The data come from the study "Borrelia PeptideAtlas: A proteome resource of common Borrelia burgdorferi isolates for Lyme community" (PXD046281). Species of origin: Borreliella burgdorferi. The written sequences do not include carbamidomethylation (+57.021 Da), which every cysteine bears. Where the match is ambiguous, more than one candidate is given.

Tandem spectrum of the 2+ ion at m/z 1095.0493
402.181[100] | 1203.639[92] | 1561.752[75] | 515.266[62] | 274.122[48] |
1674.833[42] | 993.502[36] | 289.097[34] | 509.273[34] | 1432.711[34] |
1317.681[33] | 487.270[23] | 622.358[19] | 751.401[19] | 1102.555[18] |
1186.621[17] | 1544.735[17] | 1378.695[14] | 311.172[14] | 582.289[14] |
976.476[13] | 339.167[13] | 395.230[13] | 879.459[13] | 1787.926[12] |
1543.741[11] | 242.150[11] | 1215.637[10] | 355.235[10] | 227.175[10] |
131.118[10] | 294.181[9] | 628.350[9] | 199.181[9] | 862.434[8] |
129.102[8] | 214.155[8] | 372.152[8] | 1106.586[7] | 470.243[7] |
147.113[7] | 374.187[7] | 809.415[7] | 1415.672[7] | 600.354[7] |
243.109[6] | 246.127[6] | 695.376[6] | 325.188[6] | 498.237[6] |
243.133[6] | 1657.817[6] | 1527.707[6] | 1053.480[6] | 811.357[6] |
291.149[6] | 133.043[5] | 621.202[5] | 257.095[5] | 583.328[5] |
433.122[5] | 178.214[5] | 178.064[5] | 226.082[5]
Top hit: LCQLIEDNPINQEINTFK
Conf.: almost certain, 99%
Monoisotopic mass: 2188.0834 Da; Mass error: +0.3 ppm; Share of listed intensity explained: 86%; Stretches of unproven order: L1-C2
Assignments: 402.18 b3, 1203.64 y10, 1561.75 y13, 515.27 b4, 274.12 b2, 1674.83 y14, 993.50 y8, 289.10 int. CQ, 509.27 y4, 1432.71 y12, 1317.68 y11, 487.27 a4, 622.36 y5, 751.40 y6, 1186.62 y10-NH3, 1544.74 y13-NH3, 582.29 int. PINQE, 976.48 y8-NH3, 395.23 y3, 879.46 y7, 1787.93 y15, 1543.74 y13-H2O, 242.15 int. QL, 355.24 int. QLI, 227.18 int. LI, 294.18 y2, 628.35 b5, 199.18 int. LI-CO, 862.43 y7-NH3, 129.10 y1-H2O, 214.16 int. QL-CO, 372.15 int. NQE, 1106.59 y9, 147.11 y1, 374.19 a3, 1415.67 y12-NH3, 600.35 a5, 243.11 int. NQ, 246.13 a2, 695.38 int. PINQEI, 325.19 int. NPI, 498.24 b4-NH3, 243.13 int. IE, 1657.82 y14-NH3, 133.04 C(cam) immonium